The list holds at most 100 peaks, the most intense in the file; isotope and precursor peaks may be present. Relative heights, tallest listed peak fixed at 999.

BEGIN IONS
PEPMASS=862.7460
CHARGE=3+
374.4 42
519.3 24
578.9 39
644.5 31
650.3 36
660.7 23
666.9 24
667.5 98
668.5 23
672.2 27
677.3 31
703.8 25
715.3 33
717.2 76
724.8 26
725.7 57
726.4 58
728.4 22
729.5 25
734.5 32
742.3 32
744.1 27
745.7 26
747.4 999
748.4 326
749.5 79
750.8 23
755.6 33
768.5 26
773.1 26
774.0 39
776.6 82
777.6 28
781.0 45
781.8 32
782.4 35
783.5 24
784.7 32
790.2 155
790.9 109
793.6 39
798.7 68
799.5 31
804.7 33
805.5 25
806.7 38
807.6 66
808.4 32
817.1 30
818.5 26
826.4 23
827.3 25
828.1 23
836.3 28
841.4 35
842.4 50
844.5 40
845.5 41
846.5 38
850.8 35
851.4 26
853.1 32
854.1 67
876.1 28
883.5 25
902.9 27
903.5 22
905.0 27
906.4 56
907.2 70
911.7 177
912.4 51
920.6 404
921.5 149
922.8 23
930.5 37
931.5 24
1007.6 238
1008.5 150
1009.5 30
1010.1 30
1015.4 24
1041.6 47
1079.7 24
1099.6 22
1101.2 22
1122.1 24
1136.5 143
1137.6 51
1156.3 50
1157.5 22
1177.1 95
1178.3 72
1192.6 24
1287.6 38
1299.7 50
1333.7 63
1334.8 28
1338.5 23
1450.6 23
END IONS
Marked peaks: 747.4 (y7+); 920.6 (b15++); 748.4 (y7+ 13C); 1007.6 (y9+); 911.7 (b15-H2O++); 790.2 (b13++); 1008.5 (y9+ 13C); 1136.5 (y10+); 1177.1 (b20++); 1137.6 (y10+ 13C); 1299.7 (y11+); 1041.6 (b9+); 1287.6 (b11+); 883.5 (b7+); 519.3 (y5+); 1450.6 (b12+)
Peptide call: LLHYIDQSADMYEFIPMDAVSK (confidence 99%)
Modifications: none | Molecular formula: C117H176N26O36S2 | Precursor mass error: -0.8 ppm | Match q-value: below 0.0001 | Source protein: Uncharacterized protein (CGI_10007652, K1R638) | Position in protein: 258-279 | Order taken from the database: L1-Q7, S8-A9, D10-M11, F14-I15, P16-M17, D18-V20, S21-K22

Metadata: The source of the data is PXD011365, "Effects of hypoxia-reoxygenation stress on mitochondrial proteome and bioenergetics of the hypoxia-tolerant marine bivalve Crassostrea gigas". Biological source: Magallana gigas. The sample: material: gill mitochondria; extract: phosphoprotein-enriched mitochondrial proteins. The digesting enzyme was trypsin. Expect fragment mass errors of up to 0.5 m/z.